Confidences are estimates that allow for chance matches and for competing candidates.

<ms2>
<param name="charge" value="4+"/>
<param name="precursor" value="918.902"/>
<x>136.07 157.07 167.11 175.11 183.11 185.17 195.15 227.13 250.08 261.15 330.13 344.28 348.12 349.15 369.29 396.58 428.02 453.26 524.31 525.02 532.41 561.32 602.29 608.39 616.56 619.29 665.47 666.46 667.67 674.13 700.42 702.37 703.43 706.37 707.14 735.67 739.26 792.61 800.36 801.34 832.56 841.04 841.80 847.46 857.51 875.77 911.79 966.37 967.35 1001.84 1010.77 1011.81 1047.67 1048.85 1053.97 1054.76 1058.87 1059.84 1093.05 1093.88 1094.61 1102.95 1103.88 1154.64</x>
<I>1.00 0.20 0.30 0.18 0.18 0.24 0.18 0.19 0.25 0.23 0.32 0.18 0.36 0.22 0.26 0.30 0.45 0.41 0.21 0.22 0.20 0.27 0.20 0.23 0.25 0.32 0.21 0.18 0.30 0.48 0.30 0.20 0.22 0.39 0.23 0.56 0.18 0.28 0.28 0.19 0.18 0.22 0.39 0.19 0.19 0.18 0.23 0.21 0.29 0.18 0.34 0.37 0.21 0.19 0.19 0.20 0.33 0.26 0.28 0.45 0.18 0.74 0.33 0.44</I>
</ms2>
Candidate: unidentified
Measured neutral mass: 3671.579 Da

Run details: Sample organism: Mus musculus. MS/MS acquired on Orbitrap Fusion Lumos. Fragment tolerance: 0.5 m/z.